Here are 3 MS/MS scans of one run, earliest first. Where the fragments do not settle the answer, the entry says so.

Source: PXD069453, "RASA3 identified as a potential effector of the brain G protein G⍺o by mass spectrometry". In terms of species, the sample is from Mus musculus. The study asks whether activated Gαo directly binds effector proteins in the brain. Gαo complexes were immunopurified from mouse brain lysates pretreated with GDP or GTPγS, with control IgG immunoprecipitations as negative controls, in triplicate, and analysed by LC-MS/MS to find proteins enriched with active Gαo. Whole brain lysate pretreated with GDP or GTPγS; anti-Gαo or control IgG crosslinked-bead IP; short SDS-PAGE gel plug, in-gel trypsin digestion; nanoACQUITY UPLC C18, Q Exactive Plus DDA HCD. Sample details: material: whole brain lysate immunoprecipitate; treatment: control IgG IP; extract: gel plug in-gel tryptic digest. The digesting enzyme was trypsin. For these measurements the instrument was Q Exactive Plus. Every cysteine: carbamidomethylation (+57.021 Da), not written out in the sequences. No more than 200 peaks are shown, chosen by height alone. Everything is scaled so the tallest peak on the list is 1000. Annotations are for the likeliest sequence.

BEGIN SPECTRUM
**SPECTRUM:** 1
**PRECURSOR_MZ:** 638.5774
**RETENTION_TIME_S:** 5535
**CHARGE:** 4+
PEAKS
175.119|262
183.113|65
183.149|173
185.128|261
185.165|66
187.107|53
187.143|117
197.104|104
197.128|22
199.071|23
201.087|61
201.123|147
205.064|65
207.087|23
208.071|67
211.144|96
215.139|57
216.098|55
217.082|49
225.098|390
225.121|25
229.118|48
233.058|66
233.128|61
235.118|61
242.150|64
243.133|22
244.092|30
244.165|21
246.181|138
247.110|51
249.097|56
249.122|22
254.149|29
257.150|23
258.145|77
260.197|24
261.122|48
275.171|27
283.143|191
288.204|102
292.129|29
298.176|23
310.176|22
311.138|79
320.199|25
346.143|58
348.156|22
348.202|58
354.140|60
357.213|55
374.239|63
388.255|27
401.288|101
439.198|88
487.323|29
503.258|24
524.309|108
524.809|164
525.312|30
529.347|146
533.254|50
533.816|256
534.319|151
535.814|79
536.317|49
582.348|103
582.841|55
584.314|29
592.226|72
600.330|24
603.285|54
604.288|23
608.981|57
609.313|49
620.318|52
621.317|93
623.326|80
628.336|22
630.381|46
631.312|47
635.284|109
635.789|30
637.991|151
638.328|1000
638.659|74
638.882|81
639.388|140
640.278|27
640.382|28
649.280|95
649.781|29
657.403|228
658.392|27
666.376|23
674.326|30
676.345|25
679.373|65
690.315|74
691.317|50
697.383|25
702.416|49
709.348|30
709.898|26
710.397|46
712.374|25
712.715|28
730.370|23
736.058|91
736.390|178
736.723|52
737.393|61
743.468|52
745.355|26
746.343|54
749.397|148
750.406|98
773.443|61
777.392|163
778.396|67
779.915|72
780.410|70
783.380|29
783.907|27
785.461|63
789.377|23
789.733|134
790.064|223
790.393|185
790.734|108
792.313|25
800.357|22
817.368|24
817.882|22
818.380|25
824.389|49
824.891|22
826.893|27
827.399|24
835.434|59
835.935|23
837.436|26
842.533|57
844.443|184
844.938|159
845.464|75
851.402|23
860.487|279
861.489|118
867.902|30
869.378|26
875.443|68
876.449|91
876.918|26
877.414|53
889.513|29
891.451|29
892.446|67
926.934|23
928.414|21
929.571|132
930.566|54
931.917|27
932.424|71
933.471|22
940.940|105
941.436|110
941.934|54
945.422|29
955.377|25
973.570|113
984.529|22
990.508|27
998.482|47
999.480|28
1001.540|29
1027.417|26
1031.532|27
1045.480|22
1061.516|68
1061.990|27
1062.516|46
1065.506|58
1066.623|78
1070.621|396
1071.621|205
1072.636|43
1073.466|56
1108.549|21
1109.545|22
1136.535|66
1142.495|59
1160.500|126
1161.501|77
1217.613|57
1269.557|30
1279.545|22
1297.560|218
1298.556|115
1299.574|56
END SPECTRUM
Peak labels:
y2+ +VK 246.181
y3+ +Q 374.239
y4+ +I 487.323
y4++ 244.165
y6+ +SQ 702.416
y8+ +SA 860.487
y9+ +L 973.570
y10+ +P 1070.621
y10++ 535.814
y13++ +Q[Deamidated]SH 712.374
y20+++ 736.390
y21+++ +C 789.733
b2+ +AL 185.128
y3-NH3+ 357.213
y10++ 13C 536.317
y20+++ 13C 736.723
y21+++ 13C 790.064
y21+++ 13C2 790.393
y21+++ 13C3 790.734
y8+ 13C 861.489
y10+ 13C 1071.621
Best match: ALCAEADRLQQ[Deamidated]SHPLSASQIQVK 0.40; else ALCAEADRLQ[Deamidated]QSHPLSASQIQVK 0.30; else ALCAEADRLQQSHPLSASQIQVK via the M+1 peak 0.10; else ALCAEADR[Deamidated]LQQSHPLSASQIQVK 0.05
Protein's organism: Mus musculus

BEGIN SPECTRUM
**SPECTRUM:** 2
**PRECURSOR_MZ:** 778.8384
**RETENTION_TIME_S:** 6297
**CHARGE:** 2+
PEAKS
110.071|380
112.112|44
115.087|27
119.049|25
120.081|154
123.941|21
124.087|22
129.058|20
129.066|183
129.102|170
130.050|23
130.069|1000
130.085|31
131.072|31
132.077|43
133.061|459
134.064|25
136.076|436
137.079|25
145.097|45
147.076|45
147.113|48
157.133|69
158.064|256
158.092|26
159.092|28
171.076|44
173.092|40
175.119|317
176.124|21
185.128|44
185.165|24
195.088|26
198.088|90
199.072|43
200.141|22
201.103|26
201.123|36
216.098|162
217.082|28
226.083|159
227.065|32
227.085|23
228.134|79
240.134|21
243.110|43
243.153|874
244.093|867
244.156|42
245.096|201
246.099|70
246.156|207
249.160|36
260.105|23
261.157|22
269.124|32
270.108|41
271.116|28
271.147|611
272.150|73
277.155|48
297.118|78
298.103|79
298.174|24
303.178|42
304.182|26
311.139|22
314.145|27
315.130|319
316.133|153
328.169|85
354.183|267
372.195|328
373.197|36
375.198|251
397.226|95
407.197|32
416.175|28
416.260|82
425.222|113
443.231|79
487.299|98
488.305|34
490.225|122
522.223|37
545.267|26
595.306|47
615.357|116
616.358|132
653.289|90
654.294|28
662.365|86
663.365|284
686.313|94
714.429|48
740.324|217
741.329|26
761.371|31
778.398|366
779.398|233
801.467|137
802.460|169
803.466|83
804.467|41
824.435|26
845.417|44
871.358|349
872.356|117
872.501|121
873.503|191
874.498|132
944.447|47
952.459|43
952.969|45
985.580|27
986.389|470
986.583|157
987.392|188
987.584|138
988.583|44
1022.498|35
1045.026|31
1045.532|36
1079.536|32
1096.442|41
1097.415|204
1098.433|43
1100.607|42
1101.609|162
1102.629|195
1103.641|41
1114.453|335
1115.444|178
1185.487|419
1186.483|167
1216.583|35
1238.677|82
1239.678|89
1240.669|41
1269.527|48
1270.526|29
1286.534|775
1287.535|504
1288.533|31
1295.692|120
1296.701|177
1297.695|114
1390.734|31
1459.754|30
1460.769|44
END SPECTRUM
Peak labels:
y1+ +R 175.119
y2+ +A 246.156
y3+ +E 375.198
y4+ +D 490.225
y5+ +Y 653.289
y6+ +S 740.324
y7+ +M 871.358
y8+ +D 986.389
y9+ +Q 1114.453
y10+ +A 1185.487
y11+ +T 1286.534
b1+ +[Delta:H(2)C(2)]-M 158.064
b2+ +L 271.147
b3+ +T 372.195
b4+ +A 443.231
b6+ +QD 686.313
y1-NH3+ 158.092
y9-H2O+ 1096.442
y9-NH3+ 1097.415
b3-H2O+ 354.183
b4-H2O+ 425.222
a1+ 130.069
a2+ 243.153
TA-CO internal 145.097
TA internal 173.092
QD-CO internal 216.098
QD internal 244.093
AQD internal 315.130
TAQD internal 416.175
Imm-Y 136.076
a1+ 13C 131.072
Imm-Y 13C 137.079
y1+ 13C 176.124
a2+ 13C 244.156
QD internal 13C 245.096
QD internal 13C2 246.099
b2+ 13C 272.150
AQD internal 13C 316.133
b3+ 13C 373.197
y5+ 13C 654.294
y6+ 13C 741.329
y7+ 13C 872.356
y8+ 13C 987.392
y10+ 13C 1186.483
y11+ 13C 1287.535
y11+ 13C2 1288.533
Best match: [Delta:H(2)C(2)]-MLTAQDMSYDEAR 0.85
Mods: an acetaldehyde adduct on the N-terminus
Error: -1.6 ppm
Protein's organism: Mus musculus

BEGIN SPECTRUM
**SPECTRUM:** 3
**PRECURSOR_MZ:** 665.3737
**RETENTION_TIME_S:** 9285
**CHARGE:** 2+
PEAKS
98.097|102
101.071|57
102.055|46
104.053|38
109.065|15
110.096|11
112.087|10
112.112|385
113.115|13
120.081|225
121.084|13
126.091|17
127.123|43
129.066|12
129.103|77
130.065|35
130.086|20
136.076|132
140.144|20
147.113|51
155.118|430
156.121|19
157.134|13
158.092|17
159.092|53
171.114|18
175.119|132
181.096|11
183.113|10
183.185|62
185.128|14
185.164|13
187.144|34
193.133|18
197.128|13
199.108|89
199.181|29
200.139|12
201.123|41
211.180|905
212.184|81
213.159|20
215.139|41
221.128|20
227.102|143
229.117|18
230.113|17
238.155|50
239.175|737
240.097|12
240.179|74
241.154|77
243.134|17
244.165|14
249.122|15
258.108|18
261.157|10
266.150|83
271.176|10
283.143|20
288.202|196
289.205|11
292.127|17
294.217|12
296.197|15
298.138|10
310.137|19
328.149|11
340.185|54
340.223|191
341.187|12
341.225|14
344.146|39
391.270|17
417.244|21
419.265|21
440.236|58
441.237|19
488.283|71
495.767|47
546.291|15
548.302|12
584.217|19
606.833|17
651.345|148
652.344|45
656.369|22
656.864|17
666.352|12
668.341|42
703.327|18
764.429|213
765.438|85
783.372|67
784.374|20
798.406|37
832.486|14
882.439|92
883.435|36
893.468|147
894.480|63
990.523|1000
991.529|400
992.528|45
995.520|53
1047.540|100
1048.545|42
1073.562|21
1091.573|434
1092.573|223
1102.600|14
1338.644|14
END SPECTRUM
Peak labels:
y1+ +R 175.119
y2+ +L 288.202
y3+ +E 417.244
y4+ +A 488.283
y5+ +Y 651.345
y6+ +L 764.429
y7+ +E 893.468
y8+ +P 990.523
y8++ 495.767
y9+ +T 1091.573
y9++ 546.291
b1+ +[Delta:H(2)C(2)]-V 126.091
b2+ +L 239.175
b3+ +T 340.223
y1-NH3+ 158.092
y2-NH3+ 271.176
y9-H2O+ 1073.562
b4-H2O+ 419.265
b5-H2O+ 548.302
a1+ 98.097
a2+ 211.180
precursor-H2O++ 656.369
TP-CO internal 171.114
TP-H2O internal 181.096
LT-CO internal 187.144
LT-H2O internal 197.128
TP internal 199.108
LT internal 215.139
PE internal 227.102
EL internal 243.134
TPE-H2O internal 310.137
TPE internal 328.149
PEL internal 340.185
LTPE internal 441.237
PELYAE internal 703.327
Imm-E 102.055
Imm-R-NH3 112.087
Imm-Y 136.076
a2+ 13C 212.184
b2+ 13C 240.179
y2+ 13C 289.205
PEL internal 13C 341.187
b3+ 13C 341.225
y5+ 13C 652.344
y6+ 13C 765.438
y8+ 13C 991.529
y8+ 13C2 992.528
y9+ 13C 1092.573
Best match: [Delta:H(2)C(2)]-VLTPELYAELR 0.75